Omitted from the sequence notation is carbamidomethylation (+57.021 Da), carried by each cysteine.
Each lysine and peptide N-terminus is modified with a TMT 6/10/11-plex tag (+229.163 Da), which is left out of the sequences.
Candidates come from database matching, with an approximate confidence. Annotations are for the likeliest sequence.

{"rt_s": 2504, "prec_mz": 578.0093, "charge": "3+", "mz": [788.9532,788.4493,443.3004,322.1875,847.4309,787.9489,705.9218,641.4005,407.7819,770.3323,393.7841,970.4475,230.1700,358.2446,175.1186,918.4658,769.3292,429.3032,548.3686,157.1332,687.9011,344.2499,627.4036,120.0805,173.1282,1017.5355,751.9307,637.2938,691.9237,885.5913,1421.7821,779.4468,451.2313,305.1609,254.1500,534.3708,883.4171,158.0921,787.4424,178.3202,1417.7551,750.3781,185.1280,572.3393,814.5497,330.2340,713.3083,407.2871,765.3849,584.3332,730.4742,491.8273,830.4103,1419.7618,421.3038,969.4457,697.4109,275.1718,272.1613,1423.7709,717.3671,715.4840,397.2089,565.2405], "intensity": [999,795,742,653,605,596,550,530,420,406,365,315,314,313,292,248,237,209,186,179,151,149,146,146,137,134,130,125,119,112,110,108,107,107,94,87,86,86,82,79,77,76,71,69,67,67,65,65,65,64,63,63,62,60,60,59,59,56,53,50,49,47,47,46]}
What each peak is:
120.08	imm. F
158.09	y1-NH3
175.12	y1
230.17	cleaved tag
305.16	y2-NH3
322.19	y2
330.23	a1
358.24	b2^2
397.21	internal PLGE
407.78	b3^2
443.30	b4^2
451.23	y3
491.83	b5^2
548.37	b6^2
572.34	p-NH3^3
637.29	y5
641.40	b8^2
687.90	y10^2
697.41	b9-NH3^2
705.92	b9^2
715.48	b2
750.38	y6
814.55	b3
830.41	y7-NH3
847.43	y7
885.59	b4
918.47	y8
1017.54	y9
Peptide call: QKVAPLGEEFR [almost certain, 99%]
Chemical formula: C73[13C]8H132N18[15N]2O21
Monoisotopic mass: 1731.0085 Da
Cleavages seen: 9 of 10
Protein's organism: Bos taurus
Measured neutral mass: 1731.006 Da

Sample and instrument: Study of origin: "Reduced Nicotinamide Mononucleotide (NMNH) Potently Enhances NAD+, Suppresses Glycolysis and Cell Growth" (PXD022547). The sample material stems from Homo sapiens. Sample conditions: material: cultured cells. The digestion used trypsin. The instrument in this experiment was Orbitrap Fusion Lumos; ions were fragmented by HCD.